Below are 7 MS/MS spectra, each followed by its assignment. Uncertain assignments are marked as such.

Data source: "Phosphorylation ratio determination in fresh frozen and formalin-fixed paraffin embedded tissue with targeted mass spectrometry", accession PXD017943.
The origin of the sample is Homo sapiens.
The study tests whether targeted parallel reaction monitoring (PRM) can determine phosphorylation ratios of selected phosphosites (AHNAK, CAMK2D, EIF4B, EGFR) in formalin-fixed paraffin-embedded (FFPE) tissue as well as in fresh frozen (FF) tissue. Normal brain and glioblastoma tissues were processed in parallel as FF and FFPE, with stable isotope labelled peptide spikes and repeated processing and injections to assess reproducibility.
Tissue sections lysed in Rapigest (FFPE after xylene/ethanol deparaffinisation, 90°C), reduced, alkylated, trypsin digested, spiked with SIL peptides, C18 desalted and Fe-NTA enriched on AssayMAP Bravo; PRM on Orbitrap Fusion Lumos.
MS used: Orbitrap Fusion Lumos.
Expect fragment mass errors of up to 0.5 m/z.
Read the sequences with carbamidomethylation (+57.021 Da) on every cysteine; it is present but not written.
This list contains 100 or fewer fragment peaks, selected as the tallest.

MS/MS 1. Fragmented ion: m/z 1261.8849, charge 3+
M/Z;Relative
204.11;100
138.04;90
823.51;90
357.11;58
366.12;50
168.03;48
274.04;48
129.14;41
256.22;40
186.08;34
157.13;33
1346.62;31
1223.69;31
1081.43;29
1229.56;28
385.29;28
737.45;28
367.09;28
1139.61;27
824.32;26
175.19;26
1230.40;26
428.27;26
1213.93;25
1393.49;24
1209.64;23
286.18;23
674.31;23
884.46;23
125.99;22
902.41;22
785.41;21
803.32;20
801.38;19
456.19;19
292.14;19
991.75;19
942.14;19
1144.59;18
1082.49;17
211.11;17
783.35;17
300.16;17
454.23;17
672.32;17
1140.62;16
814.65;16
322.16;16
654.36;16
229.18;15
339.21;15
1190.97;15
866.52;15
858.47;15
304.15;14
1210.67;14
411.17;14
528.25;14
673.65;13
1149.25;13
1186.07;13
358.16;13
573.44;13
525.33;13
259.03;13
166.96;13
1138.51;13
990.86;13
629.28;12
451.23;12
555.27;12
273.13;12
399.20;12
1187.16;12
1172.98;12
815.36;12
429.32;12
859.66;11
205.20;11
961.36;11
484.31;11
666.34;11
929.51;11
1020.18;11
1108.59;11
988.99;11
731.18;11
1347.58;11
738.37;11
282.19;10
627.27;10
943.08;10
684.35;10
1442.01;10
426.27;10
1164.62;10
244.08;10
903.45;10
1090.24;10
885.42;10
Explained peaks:
  175.19 y1 +R
  304.15 y2 +E
  451.23 y3 +F
  666.34 y5 +SQ
  737.45 y6 +A
  866.52 y7 +E
  1209.64 y10 +QSQ
  1346.62 y11 +H
  823.51 y14++ +PSD
  990.86 y17++ +PGT(+79.97)
  1393.49 y25++
  1442.01 y26++ +P
  157.13 b2 +VG
  256.22 b3 +V
  385.29 b4 +E
  672.32 b7 +ASE
  801.38 b8 +E
  902.41 b9 +T
  286.18 y2-H2O
  1020.18 y18-H3PO4++
  1186.07 y22-H3PO4++
  525.33 b6-H2O
  654.36 b7-H2O
  783.35 b8-H2O
  884.46 b9-H2O
  129.14 a2
  428.27 a5
  942.14 y17-H3PO4++ or b19-H2O++
  1081.43 y9 or y29+++
  738.37 y6 13C
  885.42 b9-H2O 13C
  903.45 b9 13C
  1210.67 y10 13C
  1347.58 y11 13C
Top candidate: VGVEASEETPQTSSSSARPGT(+79.97)PSDHQSQEASQFER
Reliability: medium, 80%
Alternatives: VGVEASEETPQTSSSSARPGTPS(+79.97)DHQSQEASQFER, very low, 5%
Protein: GRB10-interacting GYF protein 2 (GIGYF2, Q6Y7W6); Protein's organism: Homo sapiens; Precursor neutral mass: 3782.633 Da

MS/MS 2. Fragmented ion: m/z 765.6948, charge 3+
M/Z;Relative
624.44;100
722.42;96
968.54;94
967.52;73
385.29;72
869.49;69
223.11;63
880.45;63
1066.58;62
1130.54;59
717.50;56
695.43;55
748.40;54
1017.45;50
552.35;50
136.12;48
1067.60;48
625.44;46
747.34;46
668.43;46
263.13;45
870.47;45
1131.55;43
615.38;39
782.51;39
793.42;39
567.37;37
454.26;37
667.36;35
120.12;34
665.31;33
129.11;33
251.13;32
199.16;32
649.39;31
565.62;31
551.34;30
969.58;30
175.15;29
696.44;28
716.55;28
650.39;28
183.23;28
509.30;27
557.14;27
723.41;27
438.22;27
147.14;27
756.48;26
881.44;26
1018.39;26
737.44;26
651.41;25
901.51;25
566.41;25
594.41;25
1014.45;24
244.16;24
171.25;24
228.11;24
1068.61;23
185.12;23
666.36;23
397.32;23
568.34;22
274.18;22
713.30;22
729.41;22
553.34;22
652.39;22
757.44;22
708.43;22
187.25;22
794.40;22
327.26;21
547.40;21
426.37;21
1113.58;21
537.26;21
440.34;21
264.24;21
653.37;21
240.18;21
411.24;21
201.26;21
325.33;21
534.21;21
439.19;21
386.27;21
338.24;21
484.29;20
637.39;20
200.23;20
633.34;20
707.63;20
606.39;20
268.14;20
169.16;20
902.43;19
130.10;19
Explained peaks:
  175.15 y1 +R
  385.29 y3 +PI
  552.35 y4 +S(+79.97)
  665.31 y5 +L
  722.42 y6 +G
  793.42 y7 +A
  397.32 y7++
  880.45 y8 +S
  967.52 y9 +S
  1066.58 y10 +V
  251.13 b2 +SY
  338.24 b3 +S
  1017.45 b9
  1130.54 b10 +I
  615.38 b11++ +V
  708.43 b13++ +VS
  454.26 y4-H3PO4
  567.37 y5-H3PO4
  624.44 y6-H3PO4
  695.43 y7-H3PO4
  782.51 y8-H3PO4
  869.49 y9-H3PO4
  606.39 b11-H2O++
  223.11 a2
  411.24 a4
  136.12 imm(Y)
  386.27 y3 13C
  553.34 y4 13C
  625.44 y6-H3PO4 13C
  696.44 y7-H3PO4 13C
  723.41 y6 13C
  794.40 y7 13C
  870.47 y9-H3PO4 13C
  881.44 y8 13C
  1018.39 b9 13C
  1067.60 y10 13C
  1131.55 b10 13C
Top candidate: SYSTSS(+79.97)PINIVVSSAGLS(+79.97)PIR
Reliability: medium, 70%
Alternatives: SYSTS(+79.97)SPINIVVSSAGLS(+79.97)PIR, very low, 20%; SYST(+79.97)SSPINIVVSSAGLS(+79.97)PIR, very low, 5%
Protein: Catenin delta-2 (CTNND2, Q9UQB3); Protein's organism: Homo sapiens; Precursor neutral mass: 2294.063 Da

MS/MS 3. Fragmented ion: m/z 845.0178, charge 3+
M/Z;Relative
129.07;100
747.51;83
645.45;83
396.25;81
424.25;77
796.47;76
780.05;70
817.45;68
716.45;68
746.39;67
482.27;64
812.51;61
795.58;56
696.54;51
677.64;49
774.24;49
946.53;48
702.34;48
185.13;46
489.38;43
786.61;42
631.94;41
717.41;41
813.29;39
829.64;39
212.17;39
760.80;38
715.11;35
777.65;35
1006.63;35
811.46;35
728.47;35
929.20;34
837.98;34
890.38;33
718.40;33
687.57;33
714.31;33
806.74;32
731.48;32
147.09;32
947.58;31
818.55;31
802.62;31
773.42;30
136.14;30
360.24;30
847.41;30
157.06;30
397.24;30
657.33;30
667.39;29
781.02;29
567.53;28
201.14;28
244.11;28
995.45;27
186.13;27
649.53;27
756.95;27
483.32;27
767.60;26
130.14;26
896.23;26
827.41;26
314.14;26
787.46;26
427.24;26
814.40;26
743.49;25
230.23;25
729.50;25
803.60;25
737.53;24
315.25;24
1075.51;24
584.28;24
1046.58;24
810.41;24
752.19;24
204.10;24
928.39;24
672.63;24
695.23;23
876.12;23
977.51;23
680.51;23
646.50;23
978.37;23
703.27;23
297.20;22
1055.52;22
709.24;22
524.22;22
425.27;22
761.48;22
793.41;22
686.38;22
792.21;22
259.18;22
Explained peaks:
  147.09 y1 +K
  360.24 y3 +NV
  489.38 y4 +E
  645.45 y6 +GV
  716.45 y7 +A
  817.45 y8 +T
  946.53 y9 +E
  1075.51 y10 +E
  686.38 y12++ +S(+79.97)E
  802.62 y21+++
  482.27 b4
  995.45 b9
  977.51 b9-H2O or y18-H3PO4++
  812.51 precursor-H3PO4+++
  483.32 b4 13C
  646.50 y6 13C
  717.41 y7 13C
  818.55 y8 13C
  947.58 y9 13C
Top candidate: KSEHPESSLS(+79.97)S(+79.97)EEETAGVENVK
Reliability: low, 45%
Alternatives: KSEHPES(+79.97)S(+79.97)LSSEEETAGVENVK, very low, 10%; KSEHPESS(+79.97)LSS(+79.97)EEETAGVENVK, very low, 10%; KSEHPESS(+79.97)LS(+79.97)SEEETAGVENVK, very low, 10%
Precursor neutral mass: 2532.032 Da

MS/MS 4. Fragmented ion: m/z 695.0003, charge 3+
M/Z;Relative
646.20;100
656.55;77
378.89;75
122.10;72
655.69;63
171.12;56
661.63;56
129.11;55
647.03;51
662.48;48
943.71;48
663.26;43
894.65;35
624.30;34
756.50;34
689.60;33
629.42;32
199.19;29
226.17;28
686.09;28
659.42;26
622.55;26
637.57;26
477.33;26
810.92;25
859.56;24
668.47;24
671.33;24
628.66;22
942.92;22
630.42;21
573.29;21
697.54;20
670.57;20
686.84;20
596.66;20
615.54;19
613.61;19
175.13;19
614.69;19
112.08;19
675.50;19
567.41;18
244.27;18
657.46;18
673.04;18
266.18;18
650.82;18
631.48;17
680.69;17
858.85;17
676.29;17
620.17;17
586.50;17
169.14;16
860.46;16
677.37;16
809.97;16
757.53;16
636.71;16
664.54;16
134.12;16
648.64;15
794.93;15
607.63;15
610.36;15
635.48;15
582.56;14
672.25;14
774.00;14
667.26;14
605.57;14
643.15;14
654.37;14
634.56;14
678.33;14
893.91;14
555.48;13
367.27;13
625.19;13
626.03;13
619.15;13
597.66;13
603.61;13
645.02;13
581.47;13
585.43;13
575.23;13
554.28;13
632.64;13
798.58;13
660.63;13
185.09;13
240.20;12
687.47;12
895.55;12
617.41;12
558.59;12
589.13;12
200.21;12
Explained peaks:
  175.13 y1 +R
  659.42 y6
  756.50 y7 +P
  378.89 y7++
  607.63 y12++
  894.65 y17++
  629.42 y18+++ +P
  661.63 y19+++ +P
  199.19 b2 +TP
  367.27 b4 +PA
  675.50 b7-H3PO4
  615.54 b13-H3PO4++
  171.12 a2
  757.53 y7 13C
Top candidate: TPPAPKT(+79.97)PPSSGEPPKSGDR
Reliability: fairly high, 90%
Alternatives: TPPAPKTPPSS(+79.97)GEPPKSGDR, very low, 5%
Share of listed intensity explained: 19%; Protein: Microtubule-associated protein tau (MAPT, P10636); Protein's organism: Homo sapiens; Precursor neutral mass: 2081.979 Da

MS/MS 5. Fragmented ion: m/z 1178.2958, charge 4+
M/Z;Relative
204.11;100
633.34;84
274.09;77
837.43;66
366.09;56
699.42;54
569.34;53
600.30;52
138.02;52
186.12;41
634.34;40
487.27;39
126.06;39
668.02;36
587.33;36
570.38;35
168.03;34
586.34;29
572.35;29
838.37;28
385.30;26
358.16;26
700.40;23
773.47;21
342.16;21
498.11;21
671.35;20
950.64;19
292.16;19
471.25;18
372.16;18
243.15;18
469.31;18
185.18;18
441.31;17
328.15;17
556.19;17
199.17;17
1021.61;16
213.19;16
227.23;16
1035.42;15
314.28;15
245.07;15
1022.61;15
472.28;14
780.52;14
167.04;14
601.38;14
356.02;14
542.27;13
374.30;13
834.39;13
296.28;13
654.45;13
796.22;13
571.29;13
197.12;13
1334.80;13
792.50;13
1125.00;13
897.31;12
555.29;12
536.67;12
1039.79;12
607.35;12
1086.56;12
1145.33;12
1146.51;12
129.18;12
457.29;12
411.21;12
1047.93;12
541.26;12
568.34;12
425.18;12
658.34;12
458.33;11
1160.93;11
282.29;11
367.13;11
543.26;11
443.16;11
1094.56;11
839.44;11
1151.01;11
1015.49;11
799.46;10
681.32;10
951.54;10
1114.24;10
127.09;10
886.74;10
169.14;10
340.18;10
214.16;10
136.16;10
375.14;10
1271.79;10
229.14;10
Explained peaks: none
Top candidate: no peptide assigned
Precursor neutral mass: 4709.154 Da

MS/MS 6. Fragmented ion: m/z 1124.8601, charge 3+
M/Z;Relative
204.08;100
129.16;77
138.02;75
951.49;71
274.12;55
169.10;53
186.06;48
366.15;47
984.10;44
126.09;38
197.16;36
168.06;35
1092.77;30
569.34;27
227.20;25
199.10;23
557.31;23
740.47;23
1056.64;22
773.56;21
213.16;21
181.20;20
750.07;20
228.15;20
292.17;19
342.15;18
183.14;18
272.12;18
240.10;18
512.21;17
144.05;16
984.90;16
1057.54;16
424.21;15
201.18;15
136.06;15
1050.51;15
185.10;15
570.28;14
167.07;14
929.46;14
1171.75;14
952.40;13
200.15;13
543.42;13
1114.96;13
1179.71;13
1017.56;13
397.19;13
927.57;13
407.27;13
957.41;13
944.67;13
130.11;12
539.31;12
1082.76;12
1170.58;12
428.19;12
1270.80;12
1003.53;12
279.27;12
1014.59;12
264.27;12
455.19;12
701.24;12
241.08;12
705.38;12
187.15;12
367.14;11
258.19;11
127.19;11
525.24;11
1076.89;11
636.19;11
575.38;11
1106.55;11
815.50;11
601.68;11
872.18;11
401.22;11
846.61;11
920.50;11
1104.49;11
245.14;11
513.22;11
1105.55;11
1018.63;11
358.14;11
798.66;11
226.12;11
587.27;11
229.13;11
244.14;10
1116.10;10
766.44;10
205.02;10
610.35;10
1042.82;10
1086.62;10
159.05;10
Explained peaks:
  272.12 y2 +PR
  428.19 y3 +R
  557.31 y4 +E
  1017.56 y8
  1104.49 y9 +S
  920.50 y15++
  984.10 y25+++
  424.21 b4
  539.31 y4-H2O
  407.27 b4-NH3
  951.49 y24+++ or y25-H3PO4+++
  159.05 imm(W)
  1018.63 y8 13C
Top candidate: KVPVPEGLDLDAWINEPLS(+79.97)DSESEDERPR
Reliability: low, 45%
Alternatives: KVPVPEGLDLDAWINEPLSDS(+79.97)ESEDERPR, very low, 30%; KVPVPEGLDLDAWINEPLSDSES(+79.97)EDERPR, very low, 20%
Protein: AP-3 complex subunit delta-1 (AP3D1, O14617); Protein's organism: Homo sapiens; Precursor neutral mass: 3371.558 Da

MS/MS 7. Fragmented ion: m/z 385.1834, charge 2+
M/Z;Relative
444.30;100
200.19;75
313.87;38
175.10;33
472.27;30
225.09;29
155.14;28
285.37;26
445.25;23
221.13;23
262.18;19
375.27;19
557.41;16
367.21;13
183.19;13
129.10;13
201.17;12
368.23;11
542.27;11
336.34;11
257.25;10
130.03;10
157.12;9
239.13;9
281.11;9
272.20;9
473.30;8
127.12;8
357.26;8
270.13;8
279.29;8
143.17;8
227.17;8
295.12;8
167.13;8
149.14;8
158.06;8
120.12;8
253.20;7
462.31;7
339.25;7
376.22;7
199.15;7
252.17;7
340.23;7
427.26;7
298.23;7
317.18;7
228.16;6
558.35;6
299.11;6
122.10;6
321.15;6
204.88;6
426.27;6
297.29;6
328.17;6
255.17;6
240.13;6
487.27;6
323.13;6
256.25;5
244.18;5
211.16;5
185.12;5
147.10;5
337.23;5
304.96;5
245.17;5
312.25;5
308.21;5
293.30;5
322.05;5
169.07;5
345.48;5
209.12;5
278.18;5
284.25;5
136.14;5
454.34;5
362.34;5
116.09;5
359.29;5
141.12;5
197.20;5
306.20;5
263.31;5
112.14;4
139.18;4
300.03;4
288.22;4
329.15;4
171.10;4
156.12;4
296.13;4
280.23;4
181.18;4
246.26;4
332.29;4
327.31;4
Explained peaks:
  175.10 y1 +R
  262.18 y2 +S
  375.27 y3 +I
  542.27 y4 +S(+79.97)
  157.12 y1-H2O
  444.30 y4-H3PO4
  557.41 y5-H3PO4
  200.19 a3
  336.34 precursor-H3PO4++
  445.25 y4-H3PO4 13C
  558.35 y5-H3PO4 13C
Top candidate: GGLS(+79.97)ISR
Reliability: high, 98%
Alternatives: n/a
Share of listed intensity explained: 31%; Precursor neutral mass: 768.352 Da